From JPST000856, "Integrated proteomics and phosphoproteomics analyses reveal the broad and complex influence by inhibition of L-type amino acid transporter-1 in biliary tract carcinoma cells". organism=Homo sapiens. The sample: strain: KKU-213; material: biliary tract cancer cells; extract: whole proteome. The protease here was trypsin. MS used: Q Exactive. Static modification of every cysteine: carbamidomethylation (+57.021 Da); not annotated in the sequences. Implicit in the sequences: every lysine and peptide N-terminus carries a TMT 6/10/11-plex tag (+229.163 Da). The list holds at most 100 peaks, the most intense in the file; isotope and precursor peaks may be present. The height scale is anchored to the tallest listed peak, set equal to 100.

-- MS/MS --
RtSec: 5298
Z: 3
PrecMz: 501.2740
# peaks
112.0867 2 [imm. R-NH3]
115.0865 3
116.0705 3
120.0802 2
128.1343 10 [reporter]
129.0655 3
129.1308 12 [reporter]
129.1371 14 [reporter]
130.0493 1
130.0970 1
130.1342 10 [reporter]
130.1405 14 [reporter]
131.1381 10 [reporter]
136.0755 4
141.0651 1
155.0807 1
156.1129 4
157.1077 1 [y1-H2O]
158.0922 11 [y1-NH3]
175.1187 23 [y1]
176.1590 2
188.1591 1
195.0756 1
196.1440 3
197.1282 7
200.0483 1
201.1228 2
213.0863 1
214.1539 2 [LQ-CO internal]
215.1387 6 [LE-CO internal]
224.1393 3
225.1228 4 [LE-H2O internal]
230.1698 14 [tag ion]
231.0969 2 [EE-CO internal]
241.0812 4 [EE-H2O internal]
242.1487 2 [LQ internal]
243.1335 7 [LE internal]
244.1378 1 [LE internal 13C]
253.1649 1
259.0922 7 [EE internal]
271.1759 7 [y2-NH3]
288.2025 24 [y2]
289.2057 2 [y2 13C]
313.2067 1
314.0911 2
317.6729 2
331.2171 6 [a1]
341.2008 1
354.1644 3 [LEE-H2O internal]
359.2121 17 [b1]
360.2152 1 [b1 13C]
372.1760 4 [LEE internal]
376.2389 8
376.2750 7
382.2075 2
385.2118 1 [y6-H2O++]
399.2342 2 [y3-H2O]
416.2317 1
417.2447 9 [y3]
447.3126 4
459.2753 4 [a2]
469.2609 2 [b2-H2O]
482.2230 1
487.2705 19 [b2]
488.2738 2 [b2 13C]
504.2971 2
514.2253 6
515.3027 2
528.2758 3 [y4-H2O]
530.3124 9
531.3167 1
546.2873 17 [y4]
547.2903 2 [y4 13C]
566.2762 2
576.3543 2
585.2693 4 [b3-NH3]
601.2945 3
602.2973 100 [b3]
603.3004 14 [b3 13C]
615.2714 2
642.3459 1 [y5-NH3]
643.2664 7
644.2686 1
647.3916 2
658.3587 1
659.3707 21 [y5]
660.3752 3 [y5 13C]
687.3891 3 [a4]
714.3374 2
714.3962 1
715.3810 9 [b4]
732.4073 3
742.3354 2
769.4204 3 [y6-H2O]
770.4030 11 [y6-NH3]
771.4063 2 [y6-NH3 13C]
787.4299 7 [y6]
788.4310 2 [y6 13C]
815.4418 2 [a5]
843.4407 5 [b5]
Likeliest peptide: EQDLQLEELR, 0.99
Precursor mass error: +1.0 ppm
Intensity explained: 79%
Organism: Homo sapiens
Precursor neutral mass: 1500.800 Da
Stretches of unproven order: none